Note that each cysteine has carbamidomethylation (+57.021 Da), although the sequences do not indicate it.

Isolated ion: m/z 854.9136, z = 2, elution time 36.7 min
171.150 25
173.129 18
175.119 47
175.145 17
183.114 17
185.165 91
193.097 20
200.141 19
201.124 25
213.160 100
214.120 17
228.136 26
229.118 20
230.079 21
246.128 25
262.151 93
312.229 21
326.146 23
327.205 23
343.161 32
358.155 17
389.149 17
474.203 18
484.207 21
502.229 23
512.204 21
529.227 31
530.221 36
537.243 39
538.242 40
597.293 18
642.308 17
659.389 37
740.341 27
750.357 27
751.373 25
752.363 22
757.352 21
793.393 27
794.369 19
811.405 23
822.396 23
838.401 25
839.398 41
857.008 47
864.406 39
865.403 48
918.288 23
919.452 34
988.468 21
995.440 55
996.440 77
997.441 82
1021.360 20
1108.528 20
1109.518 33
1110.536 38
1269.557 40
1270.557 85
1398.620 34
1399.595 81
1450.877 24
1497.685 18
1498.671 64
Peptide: LVVECIMNNVTCTR
Reliability: 99%
Runners-up: n/a
Formula: C69H121N21O23S3
Calculated mass: 1707.8106 Da
Mass error: +1.2 ppm
Residues whose order the peaks leave open: L1-V2, E4-C5, N9-V10, T11-T13
Matched peaks: 175.119 -> y1, 185.165 -> a2, 213.160 -> b2, 312.229 -> b3, 389.149 -> internal VEC, 537.243 -> y4, 750.357 -> y6, 864.406 -> y7, 995.440 -> y8, 1108.528 -> y9

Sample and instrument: Material from Mustela nigripes was analysed. The sample: material: semen (pooled by diet group); method: C18 nanoLC 60 min, Orbitrap Exploris 480, data-dependent acquisition. Protein cleavage by trypsin.